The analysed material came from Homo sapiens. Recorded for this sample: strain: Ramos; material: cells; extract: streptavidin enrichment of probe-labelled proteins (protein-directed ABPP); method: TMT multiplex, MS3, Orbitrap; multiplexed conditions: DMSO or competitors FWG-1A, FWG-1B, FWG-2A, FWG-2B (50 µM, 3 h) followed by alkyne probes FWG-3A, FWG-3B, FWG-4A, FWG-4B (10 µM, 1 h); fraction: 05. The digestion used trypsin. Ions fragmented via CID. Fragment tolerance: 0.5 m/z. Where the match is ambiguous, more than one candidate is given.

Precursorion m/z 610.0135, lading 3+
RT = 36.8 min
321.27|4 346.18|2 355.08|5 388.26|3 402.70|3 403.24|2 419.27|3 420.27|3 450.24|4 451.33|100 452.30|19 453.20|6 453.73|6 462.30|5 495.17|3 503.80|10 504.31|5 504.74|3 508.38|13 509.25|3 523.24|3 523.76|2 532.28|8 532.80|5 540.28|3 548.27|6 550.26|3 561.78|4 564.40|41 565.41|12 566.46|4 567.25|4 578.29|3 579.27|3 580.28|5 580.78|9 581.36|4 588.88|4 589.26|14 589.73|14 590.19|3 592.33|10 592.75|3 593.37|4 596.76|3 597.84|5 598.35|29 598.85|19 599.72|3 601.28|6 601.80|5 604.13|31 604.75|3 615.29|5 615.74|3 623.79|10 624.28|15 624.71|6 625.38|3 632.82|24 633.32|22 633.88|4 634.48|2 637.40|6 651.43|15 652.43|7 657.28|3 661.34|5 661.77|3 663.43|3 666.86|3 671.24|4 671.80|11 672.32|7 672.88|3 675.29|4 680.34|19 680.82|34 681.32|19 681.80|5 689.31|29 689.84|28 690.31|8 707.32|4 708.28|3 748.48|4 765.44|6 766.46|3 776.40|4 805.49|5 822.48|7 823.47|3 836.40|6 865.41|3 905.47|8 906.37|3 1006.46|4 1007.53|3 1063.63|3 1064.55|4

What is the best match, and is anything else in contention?
DK(+304.21)LDETGNSLK(+304.21)
Confidence: 98%
Close rivals: none

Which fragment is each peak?
y1 451.33
y2 564.40
precursor-H2O^3 604.13
b10^2 689.31
b9^2 632.82
b10-H2O^2 680.34
y1 iso1 452.30
y3 651.43
b8^2 589.26
y2 iso1 565.41
b9-H2O^2 623.79
b6^2 503.80
b8-NH3^2 or b8-H2O^2 580.78
b7^2 532.28
b5 905.47
y3 iso1 652.43
y5 822.48
y4 765.44
b2 548.27
b3 661.34
b4 776.40
b6 1006.46
b5 iso1 906.37
y5 iso1 823.47
b7 1063.63
y4 iso1 766.46
b6 iso1 1007.53

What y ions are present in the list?
y1, y2, y3, y4 and y5.